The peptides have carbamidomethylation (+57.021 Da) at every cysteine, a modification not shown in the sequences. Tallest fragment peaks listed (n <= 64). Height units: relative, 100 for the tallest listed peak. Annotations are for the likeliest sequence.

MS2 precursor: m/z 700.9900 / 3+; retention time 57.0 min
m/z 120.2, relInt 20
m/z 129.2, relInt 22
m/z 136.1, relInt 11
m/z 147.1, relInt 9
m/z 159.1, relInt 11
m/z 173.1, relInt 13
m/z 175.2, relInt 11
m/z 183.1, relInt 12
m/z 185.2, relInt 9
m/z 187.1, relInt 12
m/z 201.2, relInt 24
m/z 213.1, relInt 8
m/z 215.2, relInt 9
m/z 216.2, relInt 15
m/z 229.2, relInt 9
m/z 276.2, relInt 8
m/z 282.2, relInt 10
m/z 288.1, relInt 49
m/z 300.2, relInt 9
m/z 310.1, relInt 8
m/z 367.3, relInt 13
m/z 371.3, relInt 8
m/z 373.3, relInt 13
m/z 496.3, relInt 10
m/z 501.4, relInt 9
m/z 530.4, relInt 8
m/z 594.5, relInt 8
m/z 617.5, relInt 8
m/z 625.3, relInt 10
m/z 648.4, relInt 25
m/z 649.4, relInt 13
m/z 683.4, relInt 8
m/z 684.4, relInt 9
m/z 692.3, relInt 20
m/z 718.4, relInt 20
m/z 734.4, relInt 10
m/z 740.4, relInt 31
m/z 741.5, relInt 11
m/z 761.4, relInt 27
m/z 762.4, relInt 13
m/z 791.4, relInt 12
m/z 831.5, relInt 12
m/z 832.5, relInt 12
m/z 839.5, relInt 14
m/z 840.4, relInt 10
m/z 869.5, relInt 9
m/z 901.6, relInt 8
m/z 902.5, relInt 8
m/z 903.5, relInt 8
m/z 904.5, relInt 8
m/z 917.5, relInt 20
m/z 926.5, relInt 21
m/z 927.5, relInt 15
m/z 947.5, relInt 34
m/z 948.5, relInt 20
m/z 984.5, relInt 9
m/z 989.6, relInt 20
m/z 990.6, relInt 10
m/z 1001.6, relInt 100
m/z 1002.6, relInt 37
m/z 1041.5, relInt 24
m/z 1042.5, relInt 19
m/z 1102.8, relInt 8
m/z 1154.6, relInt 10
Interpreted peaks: immonium F = 120.2, y1-H2O = 129.2, immonium Y = 136.1, y1 = 147.1, y2 = 310.1, y3 = 367.3, y4 = 496.3, y5 = 625.3, b6 = 648.4, b6 iso1 = 649.4, y6 = 740.4, y6 iso1 = 741.5, b7 = 761.4, b7 iso1 = 762.4, b8 = 832.5, y7 = 839.5, y8 = 926.5, y8 iso1 = 927.5, b9 = 947.5, b9 iso1 = 948.5, y9 = 1041.5, y9 iso1 = 1042.5, y10 = 1154.6
Candidate: KAFDDAIADLDSVDEEGYK (secure, 99%)
Molecular formula: C91H137N21O36 | Matched intensity: 39% | Measured neutral mass: 2099.948 Da

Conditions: The sample under study is from Exaiptasia diaphana. Enzyme: trypsin. How were the spectra acquired? On Orbitrap Fusion Lumos, using HCD. MS2 resolution: low (0.5 m/z tolerance).